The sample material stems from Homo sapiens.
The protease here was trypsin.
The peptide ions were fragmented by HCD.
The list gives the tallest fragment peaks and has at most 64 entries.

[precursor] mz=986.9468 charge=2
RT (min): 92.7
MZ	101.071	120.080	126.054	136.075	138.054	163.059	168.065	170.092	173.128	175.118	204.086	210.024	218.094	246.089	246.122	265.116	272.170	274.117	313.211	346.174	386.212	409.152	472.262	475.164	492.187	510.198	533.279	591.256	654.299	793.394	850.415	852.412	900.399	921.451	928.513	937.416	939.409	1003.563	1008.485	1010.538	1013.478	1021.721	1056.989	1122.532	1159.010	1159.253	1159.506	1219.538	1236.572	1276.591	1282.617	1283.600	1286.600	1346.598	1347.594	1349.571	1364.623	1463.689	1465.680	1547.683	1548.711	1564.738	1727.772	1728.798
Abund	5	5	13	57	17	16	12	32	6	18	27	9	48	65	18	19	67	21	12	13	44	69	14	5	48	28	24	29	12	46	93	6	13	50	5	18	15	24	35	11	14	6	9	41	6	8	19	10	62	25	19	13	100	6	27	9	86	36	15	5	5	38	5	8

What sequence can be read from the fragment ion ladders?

Precursor m/z = 986.9468, charge = 2+, neutral mass = 1971.879 Da.

Starting from water plus a proton (19.018), the y series reads from the C-terminus:
y1 175.118: +156.100 = R
y2 272.170: +97.052 = P
y3 386.212: +114.042 = N
y4 533.279: +147.067 = F
y6 793.394: +260.115 = a gap consistent with L/I + M(+15.99), or P + Y
y7 850.415: +57.021 = G
y8 921.451: +71.036 = A
y9 1008.485: +87.034 = S
y10 1122.532: +114.047 = N
y11 1236.572: +114.040 = N
y12 1364.623: +128.051 = Q
y13 1463.689: +99.066 = V
y14 1564.738: +101.049 = T
The last y ion falls 408.15 short of MH+, which corresponds to unidentified residues

Series: b; read from: N-terminus; start: a proton (1.007):
b2 246.089: +245.082 = a gap consistent with M + N
b3 409.152: +163.063 = Y
b4 510.198: +101.046 = T

Sequence with mass gaps: <gap 245.082>YTVQNNSAG<gap 260.115>FNPR.

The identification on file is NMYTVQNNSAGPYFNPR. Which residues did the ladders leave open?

The gap of 245.082 is NM, calculated 245.083.
The gap of 260.115 is PY, calculated 260.116.
The peptide's calculated mass is 1971.890 Da.

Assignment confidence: 99%
Fragment matches: 850.415 y7, 1364.623 y12, 409.152 b3, 272.170 y2, 246.089 b2, 1236.572 y11, 136.075 immonium Y, 921.451 y8, 492.187 b4-H2O, 218.094 a2, 793.394 y6, 386.212 y3, 1122.532 y10, 1564.738 y14, 1463.689 y13, 1008.485 y9, 591.256 b5-H2O, 510.198 b4, 1347.594 y12-NH3, 533.279 y4, 265.116 YT internal, 175.118 y1, 1219.538 y11-NH3, 120.080 immonium F, 101.071 immonium Q